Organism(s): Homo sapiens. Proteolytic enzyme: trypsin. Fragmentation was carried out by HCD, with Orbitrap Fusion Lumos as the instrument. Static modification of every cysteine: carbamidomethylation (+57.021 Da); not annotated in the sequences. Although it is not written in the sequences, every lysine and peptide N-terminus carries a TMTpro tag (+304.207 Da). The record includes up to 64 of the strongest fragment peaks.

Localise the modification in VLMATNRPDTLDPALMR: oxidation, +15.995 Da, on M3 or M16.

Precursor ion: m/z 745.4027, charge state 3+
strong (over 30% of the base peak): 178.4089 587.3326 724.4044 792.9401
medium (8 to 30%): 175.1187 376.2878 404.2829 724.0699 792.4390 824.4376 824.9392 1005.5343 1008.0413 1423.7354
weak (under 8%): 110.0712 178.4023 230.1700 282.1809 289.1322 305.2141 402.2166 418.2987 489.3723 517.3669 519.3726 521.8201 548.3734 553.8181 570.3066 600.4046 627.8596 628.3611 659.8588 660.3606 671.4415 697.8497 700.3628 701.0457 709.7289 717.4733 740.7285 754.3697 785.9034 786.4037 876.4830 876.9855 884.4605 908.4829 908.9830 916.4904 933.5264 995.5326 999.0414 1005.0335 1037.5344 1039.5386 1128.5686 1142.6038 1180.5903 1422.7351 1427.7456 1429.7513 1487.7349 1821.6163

The modification is assigned to M3: VLM[Oxidation]ATNRPDTLDPALMR. The site that agrees with y5 at 587.3326, b12++ at 824.4376 and y8 at 916.4904 is M3 and not M16.

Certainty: secure
Annotation: 175.1187 (y1), 282.1809 (PAL internal), 289.1322 (y2-NH3), 305.2141 (cleaved tag), 376.2878 (a1), 402.2166 (y3-NH3), 404.2829 (b1), 489.3723 (a2), 517.3669 (b2), 553.8181 (b7++), 570.3066 (y5-NH3), 587.3326 (y5), 600.4046 (b3-CH4SO), 659.8588 (b9++), 660.3606 (b9++ iso1), 671.4415 (b4-CH4SO), 724.0699 (parent-CH4SO+++), 785.9034 (y14++), 786.4037 (y14++ iso1), 824.4376 (b12++), 824.9392 (b12++ iso1), 908.4829 (b14++), 908.9830 (b14++ iso1), 916.4904 (y8), 1128.5686 (y10)